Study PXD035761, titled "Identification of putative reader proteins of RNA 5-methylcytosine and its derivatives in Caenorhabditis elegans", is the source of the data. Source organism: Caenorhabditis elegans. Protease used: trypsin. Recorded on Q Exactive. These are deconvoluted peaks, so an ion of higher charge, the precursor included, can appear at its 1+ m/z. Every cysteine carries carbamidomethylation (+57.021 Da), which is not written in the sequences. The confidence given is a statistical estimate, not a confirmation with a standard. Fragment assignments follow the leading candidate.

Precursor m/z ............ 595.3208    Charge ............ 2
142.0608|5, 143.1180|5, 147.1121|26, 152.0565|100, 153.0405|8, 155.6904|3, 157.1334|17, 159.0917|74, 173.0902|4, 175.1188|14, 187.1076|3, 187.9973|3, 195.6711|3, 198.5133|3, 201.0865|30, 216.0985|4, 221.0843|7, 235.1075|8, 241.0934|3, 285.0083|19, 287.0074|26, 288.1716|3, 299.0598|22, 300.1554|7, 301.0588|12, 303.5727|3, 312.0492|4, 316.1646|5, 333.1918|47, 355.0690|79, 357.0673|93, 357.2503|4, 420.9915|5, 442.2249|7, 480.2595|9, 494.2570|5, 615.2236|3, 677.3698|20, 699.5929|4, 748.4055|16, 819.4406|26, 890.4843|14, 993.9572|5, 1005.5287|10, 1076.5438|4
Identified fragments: a2 = 173.09; y1 = 175.12; b2 = 201.09; b3 = 300.16; b5 = 442.22; y5 = 677.37; y6 = 748.41; y7 = 819.44; y8 = 890.48
Call: AEVAAAFVQQR (99%)
PTMs: none
Formula: C52H84N16O16
Theoretical neutral mass: 1188.6251 Da
Explained intensity: 18%
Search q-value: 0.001
Protein: NEDD8-activating enzyme E1 catalytic subunit (rfl-1, Q19360)
Position in protein: 98-108
Neutral mass: 1188.627 Da
Order not shown by the fragments: A1-E2, F7-Q10